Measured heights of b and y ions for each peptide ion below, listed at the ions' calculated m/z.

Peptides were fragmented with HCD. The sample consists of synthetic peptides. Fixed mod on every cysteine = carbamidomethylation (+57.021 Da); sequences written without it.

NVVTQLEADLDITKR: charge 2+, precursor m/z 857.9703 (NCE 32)
175.12 <0.19> y1,
214.12 <0.98> b2,
303.21 <0.05> y2,
313.19 <0.58> b3,
404.26 <0.12> y3,
414.23 <0.17> b4,
517.35 <0.28> y4,
542.29 <0.08> b5,
587.33 <0.07> y10^2,
632.37 <0.16> y5,
651.36 <0.09> y11^2,
655.38 <0.15> b6,
701.88 <0.32> y12^2,
745.46 <0.37> y6,
751.41 <0.32> y13^2,
784.42 <0.05> b7,
800.95 <0.02> y14^2,
855.46 <0.02> b8,
860.48 <0.29> y7,
931.52 <0.65> y8,
970.48 <0.02> b9,
1060.56 <1.00> y9,
1173.65 <0.78> y10,
1301.71 <0.32> y11,
1402.75 <0.71> y12,
1501.82 <0.19> y13

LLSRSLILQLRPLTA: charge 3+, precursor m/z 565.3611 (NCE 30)
191.10 <0.20> y2,
227.18 <0.09> b2,
335.72 <0.05> y6^2,
392.26 <0.07> b7^2,
401.24 <0.09> y4,
456.29 <0.03> y8^2,
557.34 <0.25> y5,
647.42 <0.27> b11^2,
670.42 <1.00> y6,
734.45 <0.41> y13^2,
752.49 <0.61> b13^2,
783.51 <0.80> b7,
791.00 <0.15> y14^2,
798.48 <0.65> y7,
803.01 <0.30> b14^2,
896.59 <0.19> b8,
911.57 <0.29> y8,
1024.65 <0.08> y9

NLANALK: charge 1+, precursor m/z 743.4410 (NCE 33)
147.11 <0.17> y1,
228.13 <0.59> b2,
260.20 <0.21> y2,
299.17 <0.53> b3,
331.23 <0.34> y3,
413.21 <0.38> b4,
445.28 <0.41> y4,
484.25 <1.00> b5,
516.31 <0.45> y5,
597.34 <0.13> b6,
629.40 <0.09> y6

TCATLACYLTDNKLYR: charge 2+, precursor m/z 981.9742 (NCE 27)
175.12 <0.14> y1,
262.09 <0.30> b2,
333.12 <0.30> b3,
338.18 <0.17> y2,
434.17 <0.31> b4,
451.27 <0.19> y3,
547.25 <0.13> b5,
579.36 <0.07> y4,
593.32 <0.01> y9^2,
618.29 <0.16> b6,
673.33 <0.03> y10^2,
693.40 <0.35> y5,
708.85 <0.11> y11^2,
765.39 <0.15> y12^2,
778.32 <0.04> b7,
808.43 <0.20> y6,
815.92 <0.23> y13^2,
851.44 <0.33> y14^2,
909.48 <0.57> y7,
931.45 <0.07> y15^2,
941.39 <0.07> b8,
1022.56 <0.44> y8,
1054.47 <0.04> b9,
1155.52 <0.02> b10,
1185.63 <0.44> y9,
1270.54 <0.06> b11,
1345.66 <0.87> y10,
1416.69 <1.00> y11,
1529.78 <0.29> y12,
1625.77 <0.05> b14,
1630.83 <0.15> y13,
1701.86 <0.15> y14,
1788.83 <0.04> b15

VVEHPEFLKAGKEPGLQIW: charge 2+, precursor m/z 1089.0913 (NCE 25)
465.25 <0.32> b4,
713.40 <0.41> y6,
856.97 <0.14> y15^2,
866.48 <0.09> b16^2,
925.50 <0.23> y16^2,
930.50 <0.45> b17^2,
951.49 <0.09> b8,
987.05 <1.00> b18^2,
990.02 <0.09> y17^2,
1027.56 <0.05> y9,
1079.59 <0.05> b9,
1098.59 <0.09> y10,
1226.69 <0.09> y11,
1464.78 <0.18> b13,
1712.94 <0.14> y15

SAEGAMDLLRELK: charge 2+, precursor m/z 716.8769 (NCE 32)
147.11 <0.51> y1,
159.08 <1.00> b2,
260.20 <0.48> y2,
288.12 <0.25> b3,
345.14 <0.25> b4,
386.26 <0.03> y6^2,
389.24 <0.09> y3,
416.18 <0.32> b5,
443.77 <0.03> y7^2,
509.29 <0.13> y8^2,
522.76 <0.06> b10^2,
544.81 <0.12> y9^2,
545.34 <0.34> y4,
547.22 <0.05> b6,
573.32 <0.71> y10^2,
587.28 <0.13> b11^2,
637.84 <0.89> y11^2,
643.82 <0.02> b12^2,
658.42 <0.33> y5,
662.24 <0.11> b7,
673.36 <0.26> y12^2,
771.51 <0.62> y6,
775.33 <0.04> b8,
886.54 <0.67> y7,
888.41 <0.02> b9,
1017.58 <0.89> y8,
1044.51 <0.10> b10,
1088.61 <0.29> y9,
1145.63 <0.77> y10,
1173.56 <0.36> b11,
1274.68 <0.29> y11,
1286.64 <0.22> b12

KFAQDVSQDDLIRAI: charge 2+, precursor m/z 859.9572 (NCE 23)
585.41 <0.50> y5,
700.44 <0.50> y6,
758.89 <0.50> b13^2,
794.41 <0.50> b14^2,
1030.55 <1.00> y9,
1129.62 <0.50> y10